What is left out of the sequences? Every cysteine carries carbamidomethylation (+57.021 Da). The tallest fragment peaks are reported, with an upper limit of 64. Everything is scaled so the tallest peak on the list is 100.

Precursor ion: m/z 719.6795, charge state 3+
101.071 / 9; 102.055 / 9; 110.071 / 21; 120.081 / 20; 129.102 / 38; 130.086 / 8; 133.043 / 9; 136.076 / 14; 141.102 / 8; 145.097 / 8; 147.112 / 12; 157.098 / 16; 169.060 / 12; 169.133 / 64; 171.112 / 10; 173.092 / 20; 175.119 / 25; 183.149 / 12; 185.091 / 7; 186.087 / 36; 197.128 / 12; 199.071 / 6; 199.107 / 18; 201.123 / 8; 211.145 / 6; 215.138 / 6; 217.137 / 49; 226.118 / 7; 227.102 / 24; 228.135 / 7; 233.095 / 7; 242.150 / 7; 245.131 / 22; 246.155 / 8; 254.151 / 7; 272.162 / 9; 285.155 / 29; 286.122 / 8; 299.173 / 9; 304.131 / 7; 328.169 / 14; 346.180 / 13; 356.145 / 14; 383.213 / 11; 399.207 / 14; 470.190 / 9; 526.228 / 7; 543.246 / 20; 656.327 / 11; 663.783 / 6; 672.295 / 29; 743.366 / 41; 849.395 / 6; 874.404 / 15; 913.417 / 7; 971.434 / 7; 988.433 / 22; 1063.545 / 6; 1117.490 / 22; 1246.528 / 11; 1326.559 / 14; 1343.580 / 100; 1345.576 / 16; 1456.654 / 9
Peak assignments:
- 101.07: Imm-Q
- 102.06: Imm-E
- 110.07: Imm-H
- 129.10: internal VG-CO
- 133.04: Imm-C(cam)
- 145.10: internal TA-CO
- 157.10: internal VG
- 171.11: internal AV
- 173.09: internal TA
- 175.12: y1
- 183.15: internal IP-CO
- 186.09: internal GQ
- 199.11: internal PE-CO
- 201.12: internal SL
- 211.15: internal IP
- 217.14: a2
- 227.10: internal PE
- 228.14: internal AVG
- 233.10: internal MT
- 242.15: internal QI
- 245.13: b2
- 246.16: y2
- 254.15: internal TAV-H2O
- 272.16: internal TAV
- 285.16: internal VGQ
- 286.12: internal MTA-H2O
- 299.17: internal GQI
- 304.13: internal MTA
- 328.17: b3-H2O
- 346.18: b3
- 356.15: internal PEE
- 383.21: y3
- 399.21: b4-H2O
- 470.19: internal PEEN
- 543.25: y4
- 656.33: y5
- 663.78: y11-NH3(2+)
- 672.30: y11(2+)
- 743.37: y6
- 874.40: y7
- 988.43: y8
- 1117.49: y9
- 1246.53: y10
- 1326.56: y11-NH3
- 1343.58: y11
- 1456.65: y12
Candidate sequences:
1. LMTAVGQIPEENMSLCHAR (prob. 99%)
Calculated mass: 2156.0177 Da
Mass error: -0.5 ppm
Backbone bonds with an ion: 14 of 18
Residues the ladder does not order: L1-M2, A4-Q7

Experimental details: Experimental condition: run type: standard. Precursors were fragmented using HCD. Material: synthetic peptides.